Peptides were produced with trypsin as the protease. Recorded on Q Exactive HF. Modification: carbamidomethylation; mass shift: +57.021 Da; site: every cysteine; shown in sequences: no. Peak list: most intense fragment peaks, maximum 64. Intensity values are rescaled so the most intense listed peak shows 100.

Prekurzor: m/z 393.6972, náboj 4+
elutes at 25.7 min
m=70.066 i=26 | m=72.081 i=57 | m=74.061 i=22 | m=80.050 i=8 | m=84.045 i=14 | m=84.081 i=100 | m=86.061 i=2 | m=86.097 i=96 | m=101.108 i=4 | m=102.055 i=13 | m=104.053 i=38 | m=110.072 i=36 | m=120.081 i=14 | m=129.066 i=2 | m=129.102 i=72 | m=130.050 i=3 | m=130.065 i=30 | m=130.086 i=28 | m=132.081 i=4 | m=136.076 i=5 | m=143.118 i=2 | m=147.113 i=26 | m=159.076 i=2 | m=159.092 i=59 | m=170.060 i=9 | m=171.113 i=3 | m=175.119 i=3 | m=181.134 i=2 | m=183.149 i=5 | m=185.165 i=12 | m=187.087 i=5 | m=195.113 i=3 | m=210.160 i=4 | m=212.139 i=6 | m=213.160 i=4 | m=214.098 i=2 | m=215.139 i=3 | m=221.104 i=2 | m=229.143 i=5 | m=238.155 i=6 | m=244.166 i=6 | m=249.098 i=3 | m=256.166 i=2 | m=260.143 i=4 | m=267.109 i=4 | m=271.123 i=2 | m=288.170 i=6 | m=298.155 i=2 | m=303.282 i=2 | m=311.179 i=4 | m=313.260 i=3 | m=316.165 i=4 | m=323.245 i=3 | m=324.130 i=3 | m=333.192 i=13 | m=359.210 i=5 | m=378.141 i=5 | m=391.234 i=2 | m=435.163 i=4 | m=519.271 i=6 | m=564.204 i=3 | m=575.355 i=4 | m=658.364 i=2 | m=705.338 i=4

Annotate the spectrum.
147.113: y1 +K
74.061: y1(2+)
333.192: y2 +W
519.271: y3 +W
705.338: y5 +GE
260.143: b2 +MK
359.210: b3 +V
129.102: y1-H2O
130.086: y1-NH3
316.165: y2-NH3
185.165: int VL-CO
213.160: int VL
249.098: int EH-H2O
267.109: int EH
324.130: int EHG
72.081: imm(V)
84.045: imm(E-H2O)
84.081: imm(K-NH3)
86.097: imm(L/I)
101.108: imm(K)
102.055: imm(E)
104.053: imm(M)
110.072: imm(H)
159.092: imm(W)

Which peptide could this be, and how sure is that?
MKVLEEHGEWWK, 99%

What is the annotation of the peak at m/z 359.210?
mz=359.210; ion=b3; description=the first 3 residues (MKV), charge 1+

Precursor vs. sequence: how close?
The calculated m/z equals 393.6973; accordingly, the error equals -0.3 ppm.